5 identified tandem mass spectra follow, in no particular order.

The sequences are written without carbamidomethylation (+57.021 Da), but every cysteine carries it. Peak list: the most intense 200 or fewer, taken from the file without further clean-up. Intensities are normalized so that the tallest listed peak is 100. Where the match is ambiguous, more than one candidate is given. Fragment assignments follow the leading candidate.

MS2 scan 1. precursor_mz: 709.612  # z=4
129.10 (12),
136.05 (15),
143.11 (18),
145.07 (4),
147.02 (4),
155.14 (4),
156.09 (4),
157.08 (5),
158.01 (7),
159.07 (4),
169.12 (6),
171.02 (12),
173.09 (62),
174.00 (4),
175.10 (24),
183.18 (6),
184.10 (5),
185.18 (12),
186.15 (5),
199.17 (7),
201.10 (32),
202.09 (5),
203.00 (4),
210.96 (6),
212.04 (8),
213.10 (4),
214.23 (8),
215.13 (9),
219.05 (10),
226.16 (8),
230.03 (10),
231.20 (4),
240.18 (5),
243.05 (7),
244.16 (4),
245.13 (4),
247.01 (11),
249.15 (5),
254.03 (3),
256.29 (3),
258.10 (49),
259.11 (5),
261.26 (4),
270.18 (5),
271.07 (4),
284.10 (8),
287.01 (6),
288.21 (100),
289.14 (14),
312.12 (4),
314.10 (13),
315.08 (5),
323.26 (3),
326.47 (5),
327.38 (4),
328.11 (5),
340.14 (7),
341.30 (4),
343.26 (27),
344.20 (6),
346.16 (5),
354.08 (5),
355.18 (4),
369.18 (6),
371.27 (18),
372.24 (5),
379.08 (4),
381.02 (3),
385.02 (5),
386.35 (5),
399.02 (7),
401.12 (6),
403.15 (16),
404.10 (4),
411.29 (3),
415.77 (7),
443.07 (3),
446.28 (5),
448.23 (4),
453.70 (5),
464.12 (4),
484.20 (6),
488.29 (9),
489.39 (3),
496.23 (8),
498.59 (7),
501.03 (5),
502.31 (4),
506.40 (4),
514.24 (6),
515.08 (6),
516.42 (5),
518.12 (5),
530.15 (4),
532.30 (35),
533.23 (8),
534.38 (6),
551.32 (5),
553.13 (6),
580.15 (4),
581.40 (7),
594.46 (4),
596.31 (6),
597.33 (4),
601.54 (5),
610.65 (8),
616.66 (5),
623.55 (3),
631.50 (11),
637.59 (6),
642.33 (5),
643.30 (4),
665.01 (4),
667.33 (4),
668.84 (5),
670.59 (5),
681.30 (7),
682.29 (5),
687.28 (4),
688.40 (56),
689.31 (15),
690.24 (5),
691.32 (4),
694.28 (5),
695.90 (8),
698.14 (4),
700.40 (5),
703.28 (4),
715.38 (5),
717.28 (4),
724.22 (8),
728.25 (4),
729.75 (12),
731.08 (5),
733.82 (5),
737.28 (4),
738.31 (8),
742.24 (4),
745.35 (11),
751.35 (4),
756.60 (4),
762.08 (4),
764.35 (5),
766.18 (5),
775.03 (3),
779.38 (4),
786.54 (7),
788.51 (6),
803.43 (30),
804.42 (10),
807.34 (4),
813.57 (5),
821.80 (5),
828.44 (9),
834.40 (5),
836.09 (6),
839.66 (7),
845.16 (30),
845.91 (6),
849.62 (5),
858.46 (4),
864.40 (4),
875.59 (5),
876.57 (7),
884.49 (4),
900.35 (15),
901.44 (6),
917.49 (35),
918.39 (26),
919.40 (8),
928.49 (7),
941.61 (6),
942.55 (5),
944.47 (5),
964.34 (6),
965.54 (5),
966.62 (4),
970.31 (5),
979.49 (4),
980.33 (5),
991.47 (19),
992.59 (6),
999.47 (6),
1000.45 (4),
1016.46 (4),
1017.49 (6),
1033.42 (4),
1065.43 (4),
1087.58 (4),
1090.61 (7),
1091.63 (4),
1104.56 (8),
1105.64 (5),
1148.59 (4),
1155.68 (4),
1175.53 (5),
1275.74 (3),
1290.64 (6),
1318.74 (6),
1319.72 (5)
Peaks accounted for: y1 (175.10), y2 (288.21), y3 (403.15), y4 (532.30), y5 (631.50), y6 (688.40), y7 (803.43), y8 (917.49), b2 (201.10), b3 (258.10), b4 (371.27), b10 (1090.61), b12 (1290.64), b16 2+ (845.16), y8-NH3 (900.35), a2 (173.09), a4 (343.26), immonium Y (136.05), b4 iso1 (372.24), y3 iso1 (404.10), y4 iso1 (533.23), y6 iso1 (689.31), y7 iso1 (804.42), y8-NH3 iso1 (901.44), y8 iso1 (918.39), b10 iso1 (1091.63)
Proposed sequence: SLGLYGKDQKEAALVDMVNDGVEDLR
Estimated confidence: high
Not ruled out: none in contention
Formula: C121H199N33O43S; Backbone bonds with an ion: 14 of 25; Precursor neutral mass: 2834.419 Da

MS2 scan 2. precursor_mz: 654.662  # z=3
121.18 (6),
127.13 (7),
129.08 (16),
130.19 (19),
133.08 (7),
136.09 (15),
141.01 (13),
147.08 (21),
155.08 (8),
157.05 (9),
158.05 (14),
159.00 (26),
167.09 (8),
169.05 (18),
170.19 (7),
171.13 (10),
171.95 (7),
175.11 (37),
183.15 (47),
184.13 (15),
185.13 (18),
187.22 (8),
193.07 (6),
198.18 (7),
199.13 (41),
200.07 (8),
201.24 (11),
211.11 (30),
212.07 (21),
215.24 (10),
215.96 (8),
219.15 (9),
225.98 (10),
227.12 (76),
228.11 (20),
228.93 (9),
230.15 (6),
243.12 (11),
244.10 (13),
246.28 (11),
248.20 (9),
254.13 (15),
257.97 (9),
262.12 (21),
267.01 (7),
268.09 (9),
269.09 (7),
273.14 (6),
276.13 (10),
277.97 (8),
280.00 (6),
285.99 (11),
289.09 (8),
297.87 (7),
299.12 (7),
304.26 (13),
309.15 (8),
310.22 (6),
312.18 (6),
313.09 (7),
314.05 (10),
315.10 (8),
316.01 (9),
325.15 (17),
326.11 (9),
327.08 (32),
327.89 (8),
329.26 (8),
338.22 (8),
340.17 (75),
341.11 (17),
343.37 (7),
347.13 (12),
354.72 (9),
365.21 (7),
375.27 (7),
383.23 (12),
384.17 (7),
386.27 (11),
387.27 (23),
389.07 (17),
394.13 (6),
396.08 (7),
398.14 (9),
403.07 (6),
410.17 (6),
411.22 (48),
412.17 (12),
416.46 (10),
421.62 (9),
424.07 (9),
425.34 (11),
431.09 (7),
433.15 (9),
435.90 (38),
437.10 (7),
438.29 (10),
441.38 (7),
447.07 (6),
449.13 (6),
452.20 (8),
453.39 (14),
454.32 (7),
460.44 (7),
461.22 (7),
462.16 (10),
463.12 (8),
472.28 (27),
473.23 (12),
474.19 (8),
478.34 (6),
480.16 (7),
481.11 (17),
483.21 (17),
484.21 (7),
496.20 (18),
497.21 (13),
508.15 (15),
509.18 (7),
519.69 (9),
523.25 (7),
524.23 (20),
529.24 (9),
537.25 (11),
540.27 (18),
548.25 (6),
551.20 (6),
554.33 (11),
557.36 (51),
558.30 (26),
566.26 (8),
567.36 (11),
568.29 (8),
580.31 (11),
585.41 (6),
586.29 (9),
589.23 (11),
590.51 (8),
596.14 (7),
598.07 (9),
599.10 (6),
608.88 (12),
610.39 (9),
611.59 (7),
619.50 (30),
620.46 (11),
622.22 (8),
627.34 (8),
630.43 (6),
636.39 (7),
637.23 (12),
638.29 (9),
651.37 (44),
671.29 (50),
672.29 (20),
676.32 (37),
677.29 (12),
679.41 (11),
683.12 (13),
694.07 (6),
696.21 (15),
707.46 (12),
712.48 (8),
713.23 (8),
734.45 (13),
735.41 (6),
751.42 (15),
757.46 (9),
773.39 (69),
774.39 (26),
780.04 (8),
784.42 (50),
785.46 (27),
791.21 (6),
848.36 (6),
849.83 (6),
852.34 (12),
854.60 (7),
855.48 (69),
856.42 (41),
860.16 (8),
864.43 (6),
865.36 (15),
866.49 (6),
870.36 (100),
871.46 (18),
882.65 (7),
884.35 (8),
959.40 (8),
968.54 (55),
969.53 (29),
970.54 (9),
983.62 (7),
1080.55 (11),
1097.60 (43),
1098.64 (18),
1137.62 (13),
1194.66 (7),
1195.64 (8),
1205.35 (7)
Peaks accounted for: y1 (175.11), y2 (304.26), y3 (433.15), y5 (676.32), y6 (773.39), y7 (870.36), y7 2+ (435.90), y8 (983.62), y9 (1080.55), y10 (1137.62), b4 (386.27), b5 (483.21), b7 (712.48), y1-NH3 (158.05), b3-H2O (254.13), b6-NH3 (580.31), b9-H2O (864.43), b5 iso1 (484.21), y5 iso1 (677.29), y6 iso1 (774.39), y7 iso1 (871.46)
Proposed sequence: ASLNPNDLGPLPPGWEER
Estimated confidence: high
Not ruled out: none in contention
Formula: C87H132N24O28; Backbone bonds with an ion: 12 of 17; Precursor neutral mass: 1960.964 Da

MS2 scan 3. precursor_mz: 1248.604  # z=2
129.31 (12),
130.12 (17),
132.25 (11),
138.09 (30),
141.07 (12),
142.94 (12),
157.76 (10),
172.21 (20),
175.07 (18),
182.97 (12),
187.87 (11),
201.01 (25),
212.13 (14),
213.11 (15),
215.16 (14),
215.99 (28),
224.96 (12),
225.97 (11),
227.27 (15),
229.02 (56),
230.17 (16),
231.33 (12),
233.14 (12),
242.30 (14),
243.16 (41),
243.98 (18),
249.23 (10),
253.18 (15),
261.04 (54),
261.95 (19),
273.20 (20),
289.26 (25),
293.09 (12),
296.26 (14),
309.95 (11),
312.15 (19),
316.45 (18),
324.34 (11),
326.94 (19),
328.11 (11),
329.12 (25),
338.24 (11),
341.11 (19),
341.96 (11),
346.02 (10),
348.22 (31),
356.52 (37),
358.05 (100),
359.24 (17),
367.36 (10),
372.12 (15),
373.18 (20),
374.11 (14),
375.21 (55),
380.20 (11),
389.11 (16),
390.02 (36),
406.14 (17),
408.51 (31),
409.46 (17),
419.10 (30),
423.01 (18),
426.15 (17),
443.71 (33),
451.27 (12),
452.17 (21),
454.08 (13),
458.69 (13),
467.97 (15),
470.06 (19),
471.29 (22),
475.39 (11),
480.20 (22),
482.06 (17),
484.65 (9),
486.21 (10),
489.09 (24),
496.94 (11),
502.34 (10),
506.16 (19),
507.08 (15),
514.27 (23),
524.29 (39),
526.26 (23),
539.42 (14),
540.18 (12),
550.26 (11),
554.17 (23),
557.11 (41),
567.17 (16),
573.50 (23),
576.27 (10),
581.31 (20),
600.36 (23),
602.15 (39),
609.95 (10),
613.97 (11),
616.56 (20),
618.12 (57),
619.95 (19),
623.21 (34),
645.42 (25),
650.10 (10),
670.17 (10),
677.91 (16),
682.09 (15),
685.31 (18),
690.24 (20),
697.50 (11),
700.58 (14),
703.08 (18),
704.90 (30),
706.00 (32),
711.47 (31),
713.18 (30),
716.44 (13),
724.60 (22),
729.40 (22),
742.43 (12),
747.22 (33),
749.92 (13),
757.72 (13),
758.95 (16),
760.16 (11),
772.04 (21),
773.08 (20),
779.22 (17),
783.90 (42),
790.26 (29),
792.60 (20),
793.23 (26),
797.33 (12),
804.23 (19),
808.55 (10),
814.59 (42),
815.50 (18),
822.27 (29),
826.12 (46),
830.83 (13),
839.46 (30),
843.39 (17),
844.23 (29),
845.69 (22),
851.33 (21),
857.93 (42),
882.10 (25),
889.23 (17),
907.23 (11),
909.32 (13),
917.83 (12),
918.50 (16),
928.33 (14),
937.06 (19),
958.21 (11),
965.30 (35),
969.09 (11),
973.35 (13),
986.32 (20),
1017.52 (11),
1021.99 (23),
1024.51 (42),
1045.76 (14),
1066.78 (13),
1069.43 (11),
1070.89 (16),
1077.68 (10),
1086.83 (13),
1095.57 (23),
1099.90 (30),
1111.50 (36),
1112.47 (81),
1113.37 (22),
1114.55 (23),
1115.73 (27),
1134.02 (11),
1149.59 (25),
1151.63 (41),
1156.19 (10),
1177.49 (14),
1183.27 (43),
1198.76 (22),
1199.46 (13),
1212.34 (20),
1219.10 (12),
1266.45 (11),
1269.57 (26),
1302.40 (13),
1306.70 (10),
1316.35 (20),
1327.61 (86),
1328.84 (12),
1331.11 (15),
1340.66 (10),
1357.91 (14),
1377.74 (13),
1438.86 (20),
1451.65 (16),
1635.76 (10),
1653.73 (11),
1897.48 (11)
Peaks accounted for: y1 (175.07), y10 (814.59), y13 (1111.50), y15 (1269.57), y26 2+ (1183.27), b2 (261.04), b5 (602.15), b7 (844.23), b10 (1069.43), b2-H2O (243.16), b6-H2O (713.18), a2 (233.14), a3 (346.02), a12 (1199.46), b4-H2O or y5-H2O (471.29), b4 or y5 (489.09), y10 iso1 (815.50)
Proposed sequence: MELDLELPAGTGASPAEGGGPGSGGLR
Estimated confidence: fairly high
Not ruled out: none in contention
Formula: C104H170N30O39S; Backbone bonds with an ion: 9 of 26; Precursor neutral mass: 2495.193 Da

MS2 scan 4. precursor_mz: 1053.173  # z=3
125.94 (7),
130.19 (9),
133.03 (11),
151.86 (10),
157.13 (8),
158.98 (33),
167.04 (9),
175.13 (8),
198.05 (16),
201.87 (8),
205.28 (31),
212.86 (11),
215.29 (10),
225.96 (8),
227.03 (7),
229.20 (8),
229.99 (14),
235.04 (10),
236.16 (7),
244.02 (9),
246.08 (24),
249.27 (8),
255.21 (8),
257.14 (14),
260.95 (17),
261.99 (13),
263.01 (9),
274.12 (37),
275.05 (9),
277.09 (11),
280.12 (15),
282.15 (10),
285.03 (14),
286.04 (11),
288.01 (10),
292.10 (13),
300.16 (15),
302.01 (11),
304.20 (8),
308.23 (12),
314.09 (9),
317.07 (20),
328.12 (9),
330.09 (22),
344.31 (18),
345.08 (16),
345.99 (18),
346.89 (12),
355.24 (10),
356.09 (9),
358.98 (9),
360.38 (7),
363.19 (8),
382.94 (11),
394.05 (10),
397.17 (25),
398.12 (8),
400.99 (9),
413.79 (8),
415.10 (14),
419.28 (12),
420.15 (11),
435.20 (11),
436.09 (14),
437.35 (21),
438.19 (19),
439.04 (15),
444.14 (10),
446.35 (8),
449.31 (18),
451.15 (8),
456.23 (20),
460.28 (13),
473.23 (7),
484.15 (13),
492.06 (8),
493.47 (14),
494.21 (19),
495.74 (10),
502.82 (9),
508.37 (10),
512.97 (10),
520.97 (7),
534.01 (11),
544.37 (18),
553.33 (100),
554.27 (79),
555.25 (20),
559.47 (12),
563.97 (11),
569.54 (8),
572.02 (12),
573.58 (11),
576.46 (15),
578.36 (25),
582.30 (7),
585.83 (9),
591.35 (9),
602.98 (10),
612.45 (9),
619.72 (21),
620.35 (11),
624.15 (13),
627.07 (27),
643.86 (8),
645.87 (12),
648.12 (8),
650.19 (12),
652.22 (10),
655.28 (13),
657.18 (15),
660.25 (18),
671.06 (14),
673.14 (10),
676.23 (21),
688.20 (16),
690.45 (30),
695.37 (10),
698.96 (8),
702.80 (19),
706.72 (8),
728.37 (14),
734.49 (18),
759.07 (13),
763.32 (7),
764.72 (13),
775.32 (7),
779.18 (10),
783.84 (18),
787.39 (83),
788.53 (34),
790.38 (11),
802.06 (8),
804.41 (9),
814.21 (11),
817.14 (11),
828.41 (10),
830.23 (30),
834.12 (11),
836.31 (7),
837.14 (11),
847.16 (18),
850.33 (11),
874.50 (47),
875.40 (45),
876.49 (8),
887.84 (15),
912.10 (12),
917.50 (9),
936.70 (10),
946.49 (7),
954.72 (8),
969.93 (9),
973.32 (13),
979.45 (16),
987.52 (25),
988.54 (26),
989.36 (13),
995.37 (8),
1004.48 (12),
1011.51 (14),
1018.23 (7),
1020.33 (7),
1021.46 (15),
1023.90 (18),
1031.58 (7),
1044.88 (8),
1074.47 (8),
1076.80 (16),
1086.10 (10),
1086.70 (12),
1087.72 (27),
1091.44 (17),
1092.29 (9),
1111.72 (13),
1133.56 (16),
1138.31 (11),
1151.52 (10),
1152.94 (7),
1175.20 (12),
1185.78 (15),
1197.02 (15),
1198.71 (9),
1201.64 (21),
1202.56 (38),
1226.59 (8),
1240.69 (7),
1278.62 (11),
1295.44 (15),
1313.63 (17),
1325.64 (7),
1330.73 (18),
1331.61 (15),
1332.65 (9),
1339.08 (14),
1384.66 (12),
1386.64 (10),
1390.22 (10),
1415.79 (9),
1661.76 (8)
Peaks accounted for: y1 (175.13), y2 (246.08), y4 (456.23), y5 (553.33), y6 (690.45), y7 (787.39), y8 (874.50), y9 (987.52), y10 (1086.70), y11 (1201.64), y12 (1330.73), y15 2+ (830.23), b3 (292.10), b4 (363.19), b19 2+ (1086.10), y1-H2O (157.13), y12-NH3 (1313.63), b3-H2O (274.12), y19 2+ or b20-H2O 2+ (1133.56), immonium W (158.98), y7 iso1 (788.53), y12 iso1 (1331.61)
Proposed sequence: FGSAGQDTQFCLWDLTEDVLSPHPPLAR
Estimated confidence: high
Not ruled out: none in contention
Formula: C141H209N37O44S; Backbone bonds with an ion: 14 of 27; Precursor neutral mass: 3156.497 Da

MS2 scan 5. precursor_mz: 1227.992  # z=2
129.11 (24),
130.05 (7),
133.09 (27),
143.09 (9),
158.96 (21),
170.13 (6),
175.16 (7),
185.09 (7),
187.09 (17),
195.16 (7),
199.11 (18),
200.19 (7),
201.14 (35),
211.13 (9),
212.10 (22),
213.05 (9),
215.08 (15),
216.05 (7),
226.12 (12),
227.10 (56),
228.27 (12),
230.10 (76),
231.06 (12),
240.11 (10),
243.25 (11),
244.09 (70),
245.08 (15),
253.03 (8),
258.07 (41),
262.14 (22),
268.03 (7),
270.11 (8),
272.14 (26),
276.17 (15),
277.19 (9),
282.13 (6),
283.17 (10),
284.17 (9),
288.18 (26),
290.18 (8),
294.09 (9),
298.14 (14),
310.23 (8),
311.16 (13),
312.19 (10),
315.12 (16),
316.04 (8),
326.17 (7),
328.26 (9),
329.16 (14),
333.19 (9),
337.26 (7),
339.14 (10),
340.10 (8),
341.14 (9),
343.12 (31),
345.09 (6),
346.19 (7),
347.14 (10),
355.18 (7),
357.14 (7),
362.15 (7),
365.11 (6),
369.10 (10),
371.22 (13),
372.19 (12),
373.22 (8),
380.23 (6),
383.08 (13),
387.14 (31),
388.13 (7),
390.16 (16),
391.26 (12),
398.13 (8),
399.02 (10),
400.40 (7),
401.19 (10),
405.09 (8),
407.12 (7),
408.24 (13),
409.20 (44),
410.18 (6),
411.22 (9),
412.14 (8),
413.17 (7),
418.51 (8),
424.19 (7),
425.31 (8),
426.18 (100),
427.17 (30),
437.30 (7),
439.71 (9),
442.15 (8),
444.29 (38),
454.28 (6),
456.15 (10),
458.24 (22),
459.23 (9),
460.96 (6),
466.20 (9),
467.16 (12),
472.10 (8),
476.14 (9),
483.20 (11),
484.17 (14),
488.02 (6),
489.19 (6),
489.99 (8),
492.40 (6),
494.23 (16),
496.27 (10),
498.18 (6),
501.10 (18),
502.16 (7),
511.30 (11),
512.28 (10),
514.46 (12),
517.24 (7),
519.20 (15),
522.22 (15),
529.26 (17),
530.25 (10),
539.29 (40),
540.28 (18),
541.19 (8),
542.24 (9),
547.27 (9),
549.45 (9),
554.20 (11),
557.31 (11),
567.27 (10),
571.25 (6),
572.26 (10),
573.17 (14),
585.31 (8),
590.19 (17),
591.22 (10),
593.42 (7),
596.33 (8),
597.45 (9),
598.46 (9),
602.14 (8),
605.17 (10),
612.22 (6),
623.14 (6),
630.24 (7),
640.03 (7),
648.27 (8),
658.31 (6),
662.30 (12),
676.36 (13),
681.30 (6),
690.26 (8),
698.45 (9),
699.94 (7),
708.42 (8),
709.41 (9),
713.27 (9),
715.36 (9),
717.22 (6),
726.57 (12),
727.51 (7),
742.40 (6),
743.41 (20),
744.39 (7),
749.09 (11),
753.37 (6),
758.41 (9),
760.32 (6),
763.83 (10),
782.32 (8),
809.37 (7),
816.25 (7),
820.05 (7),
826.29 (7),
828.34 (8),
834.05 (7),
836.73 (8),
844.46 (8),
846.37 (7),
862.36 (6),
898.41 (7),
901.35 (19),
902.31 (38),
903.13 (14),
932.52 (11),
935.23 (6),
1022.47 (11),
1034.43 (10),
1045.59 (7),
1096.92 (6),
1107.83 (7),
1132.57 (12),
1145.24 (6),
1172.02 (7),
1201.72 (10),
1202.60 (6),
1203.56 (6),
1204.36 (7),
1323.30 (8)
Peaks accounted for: y1 (133.09), y2 (262.14), y3 (333.19), y4 (390.16), y5 (519.20), y6 (590.19), b2 (230.10), b3 (343.12), b4 (444.29), b5 (557.31), b6 (743.41), b7 (844.46), y2-H2O (244.09), y6-H2O (572.26), b2-H2O (212.10), b3-NH3 (326.17), b4-H2O (426.18), b5-H2O (539.29), a6 (715.36), a3 or y3-H2O (315.12), b4-H2O iso1 (427.17), b6 iso1 (744.39)
Proposed sequence: DNLTLWTSDSAGEECDAAEGAEN
Estimated confidence: fairly high
Not ruled out: none in contention
Formula: C98H147N27O45S; Backbone bonds with an ion: 12 of 22; Precursor neutral mass: 2453.969 Da

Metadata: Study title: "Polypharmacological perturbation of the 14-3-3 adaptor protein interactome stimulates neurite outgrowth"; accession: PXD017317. The sample derives from Rattus norvegicus. Digestion enzyme: trypsin. Acquisition instrument: Orbitrap Fusion. The fragment scans are low resolution (about ±0.5 m/z).